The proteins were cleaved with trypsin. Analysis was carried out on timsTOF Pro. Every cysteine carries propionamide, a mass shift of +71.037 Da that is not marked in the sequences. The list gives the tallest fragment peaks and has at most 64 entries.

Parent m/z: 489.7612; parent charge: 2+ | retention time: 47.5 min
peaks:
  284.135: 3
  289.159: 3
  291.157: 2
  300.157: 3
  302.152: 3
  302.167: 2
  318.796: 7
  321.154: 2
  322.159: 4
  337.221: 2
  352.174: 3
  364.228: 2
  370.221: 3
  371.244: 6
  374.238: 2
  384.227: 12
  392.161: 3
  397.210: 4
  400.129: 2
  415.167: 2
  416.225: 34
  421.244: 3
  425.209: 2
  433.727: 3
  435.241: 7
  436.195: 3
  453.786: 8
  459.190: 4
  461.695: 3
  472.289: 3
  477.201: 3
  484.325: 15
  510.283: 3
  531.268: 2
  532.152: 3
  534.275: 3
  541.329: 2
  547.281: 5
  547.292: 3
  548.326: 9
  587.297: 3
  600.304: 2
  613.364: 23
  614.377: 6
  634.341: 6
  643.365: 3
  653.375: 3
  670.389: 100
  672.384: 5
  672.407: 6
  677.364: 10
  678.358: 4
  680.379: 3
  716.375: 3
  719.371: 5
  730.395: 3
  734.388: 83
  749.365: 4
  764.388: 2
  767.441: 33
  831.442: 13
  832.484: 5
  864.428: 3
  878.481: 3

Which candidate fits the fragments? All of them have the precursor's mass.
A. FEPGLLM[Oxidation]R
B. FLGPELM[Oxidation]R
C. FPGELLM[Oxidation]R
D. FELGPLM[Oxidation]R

C
b and y ions matched in the spectrum: 5 for A, 4 for B, 8 for C and 4 for D.

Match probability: 0.98
Identified fragments: 300.157 int GEL, 302.152 b3, 322.159 y2, 371.244 y3-CH4SO, 384.227 y7-CH4SO++, 397.210 int PGEL, 416.225 y7++, 435.241 y3, 484.325 y4-CH4SO, 548.326 y4, 670.389 y6-CH4SO, 677.364 y5, 716.375 y6-H2O, 734.388 y6, 767.441 y7-CH4SO, 831.442 y7